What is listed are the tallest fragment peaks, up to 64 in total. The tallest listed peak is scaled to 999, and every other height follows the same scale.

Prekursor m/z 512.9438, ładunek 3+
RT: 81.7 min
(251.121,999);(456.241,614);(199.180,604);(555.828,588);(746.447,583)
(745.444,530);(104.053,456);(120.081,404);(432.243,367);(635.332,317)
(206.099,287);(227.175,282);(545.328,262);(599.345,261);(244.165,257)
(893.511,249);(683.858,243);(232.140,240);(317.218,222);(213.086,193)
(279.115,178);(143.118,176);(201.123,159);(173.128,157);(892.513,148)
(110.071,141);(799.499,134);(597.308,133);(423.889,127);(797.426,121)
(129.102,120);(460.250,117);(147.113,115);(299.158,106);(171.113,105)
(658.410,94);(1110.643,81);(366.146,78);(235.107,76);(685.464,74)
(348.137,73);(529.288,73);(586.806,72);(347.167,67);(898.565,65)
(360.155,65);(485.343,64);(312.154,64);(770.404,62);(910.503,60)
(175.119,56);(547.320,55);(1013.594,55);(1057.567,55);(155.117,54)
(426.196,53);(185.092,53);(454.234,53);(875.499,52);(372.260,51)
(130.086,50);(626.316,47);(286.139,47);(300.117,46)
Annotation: 110.071: imm(H), 120.081: imm(F), 143.118: a2, 171.113: b2, 175.119: y1, 232.140: y2, 286.139: LDG internal, 299.158: y5^2, 347.167: y3, 360.155: PDF internal, 423.889: y11^3, 456.241: y12^3, 460.250: y4, 529.288: y9^2, 586.806: y10^2, 597.308: y5, 635.332: y11^2, 683.858: y12^2, 797.426: y7, 910.503: y8, 1057.567: y9
Call: VAPPDFLTVHLDGR
Estimated confidence: 99%
Modifications: none
Monoisotopic mass: 1535.8096 Da
Precursor error: -0.0 ppm
Cleavages seen: 11 of 13
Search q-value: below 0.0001

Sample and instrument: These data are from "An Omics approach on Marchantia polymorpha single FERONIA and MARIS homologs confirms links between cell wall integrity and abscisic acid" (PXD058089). This sample is of Marchantia polymorpha origin. Conditions of this sample: run type: fraction series; material: thallus with rhizoids; pooled conditions: Tak-1, Tak-2, Mpfer-1, Mpmri-1; extract: strong cation exchange fractionation; fraction: SCX fraction 8. The peptides result from digestion with trypsin. The instrument was Q Exactive Plus, and the fragmentation method was HCD.